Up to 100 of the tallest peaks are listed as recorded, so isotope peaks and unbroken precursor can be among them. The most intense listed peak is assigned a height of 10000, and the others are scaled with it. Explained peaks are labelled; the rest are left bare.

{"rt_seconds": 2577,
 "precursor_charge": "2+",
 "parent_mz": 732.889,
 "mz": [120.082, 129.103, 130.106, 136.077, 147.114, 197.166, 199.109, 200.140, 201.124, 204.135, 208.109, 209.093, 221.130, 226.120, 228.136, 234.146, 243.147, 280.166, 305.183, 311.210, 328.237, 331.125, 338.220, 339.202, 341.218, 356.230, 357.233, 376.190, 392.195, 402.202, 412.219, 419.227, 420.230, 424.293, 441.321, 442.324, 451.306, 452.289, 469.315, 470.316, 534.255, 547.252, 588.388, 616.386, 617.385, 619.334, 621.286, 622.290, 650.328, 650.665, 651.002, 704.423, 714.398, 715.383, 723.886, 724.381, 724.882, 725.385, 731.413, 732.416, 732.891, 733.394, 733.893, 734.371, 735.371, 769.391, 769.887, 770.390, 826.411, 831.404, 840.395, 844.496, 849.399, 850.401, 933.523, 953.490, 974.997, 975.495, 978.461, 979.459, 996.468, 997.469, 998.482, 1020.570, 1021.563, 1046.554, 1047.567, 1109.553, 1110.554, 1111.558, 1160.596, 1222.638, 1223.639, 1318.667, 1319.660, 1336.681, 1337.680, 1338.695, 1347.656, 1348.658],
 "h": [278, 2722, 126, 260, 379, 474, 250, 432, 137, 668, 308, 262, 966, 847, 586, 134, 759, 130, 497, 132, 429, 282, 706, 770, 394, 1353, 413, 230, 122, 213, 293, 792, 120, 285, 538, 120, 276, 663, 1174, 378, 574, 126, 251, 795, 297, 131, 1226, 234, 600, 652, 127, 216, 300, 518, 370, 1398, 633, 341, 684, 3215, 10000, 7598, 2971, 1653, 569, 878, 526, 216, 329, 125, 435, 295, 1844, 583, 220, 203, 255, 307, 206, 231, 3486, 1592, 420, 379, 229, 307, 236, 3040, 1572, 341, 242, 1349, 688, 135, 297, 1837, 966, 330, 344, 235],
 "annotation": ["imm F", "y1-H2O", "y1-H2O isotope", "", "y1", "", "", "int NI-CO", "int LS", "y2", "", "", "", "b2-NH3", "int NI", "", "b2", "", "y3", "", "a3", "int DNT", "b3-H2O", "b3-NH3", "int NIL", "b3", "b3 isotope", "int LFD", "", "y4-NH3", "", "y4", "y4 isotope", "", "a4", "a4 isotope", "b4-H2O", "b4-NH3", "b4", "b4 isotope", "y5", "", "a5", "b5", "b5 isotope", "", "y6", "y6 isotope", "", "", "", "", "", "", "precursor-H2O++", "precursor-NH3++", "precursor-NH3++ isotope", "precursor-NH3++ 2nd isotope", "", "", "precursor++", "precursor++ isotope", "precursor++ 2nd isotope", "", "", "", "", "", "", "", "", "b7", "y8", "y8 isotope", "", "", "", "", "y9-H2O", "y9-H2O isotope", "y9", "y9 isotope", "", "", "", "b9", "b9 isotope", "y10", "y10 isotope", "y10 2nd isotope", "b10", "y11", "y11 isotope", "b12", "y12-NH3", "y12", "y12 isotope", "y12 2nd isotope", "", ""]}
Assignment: KNILFDLSDNTGK
Assignment confidence: 99%
Modifications: none; Intensity explained: 78%; Bonds covered: 11 of 12; From protein: Interferon-inducible protein AIM2 (AIM2, O14862); Residues the ladder does not order: D6-L7

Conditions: Sampled organism(s): Homo sapiens. Proteolysis was carried out with trypsin. Method used for fragmentation: HCD.